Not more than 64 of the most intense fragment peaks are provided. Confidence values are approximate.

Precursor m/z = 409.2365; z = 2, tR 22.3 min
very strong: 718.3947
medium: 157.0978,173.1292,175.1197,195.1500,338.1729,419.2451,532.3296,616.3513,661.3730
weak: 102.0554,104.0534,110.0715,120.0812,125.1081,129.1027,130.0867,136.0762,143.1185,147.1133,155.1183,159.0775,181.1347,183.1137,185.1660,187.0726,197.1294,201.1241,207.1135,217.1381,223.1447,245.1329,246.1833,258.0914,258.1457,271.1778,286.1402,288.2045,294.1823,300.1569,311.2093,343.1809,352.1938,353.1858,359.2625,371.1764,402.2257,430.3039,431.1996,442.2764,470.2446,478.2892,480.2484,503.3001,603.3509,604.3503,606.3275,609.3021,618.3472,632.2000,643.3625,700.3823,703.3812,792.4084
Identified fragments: 175.1197 y(1) | 288.2045 y(2) | 419.2451 y(3) | 532.3296 y(4) | 661.3730 y(5) | 718.3947 y(6) | 157.0978 b(2) | 286.1402 b(3) | 271.1778 y(2)-NH3 | 643.3625 y(5)-H2O | 700.3823 y(6)-H2O | 129.1027 a(2) | 258.1457 a(3) | 159.0775 internal-GE-CO | 187.0726 internal-GE | 217.1381 internal-LM-CO | 245.1329 internal-LM | 300.1569 internal-GEL | 431.1996 internal-GELM | 102.0554 immonium E | 104.0534 immonium M
Candidates: {"VGELMLR": "99%"}
Error: +6.9 ppm | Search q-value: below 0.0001 | Protein: NH(3)-dependent NAD(+) synthetase (nadE, Q6LXK1)

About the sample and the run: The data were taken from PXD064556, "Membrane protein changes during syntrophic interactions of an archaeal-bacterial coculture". Organisms in this study: Nitratidesulfovibrio vulgaris str. Hildenborough and Methanococcus maripaludis S2. Recorded for this sample: material: whole cells; medium: CCMA medium, anaerobic, 37 °C; time: stationary phase. Enzymatic digestion was performed using trypsin. Tandem mass spectra were obtained on Orbitrap Exploris 480 by means of HCD fragmentation.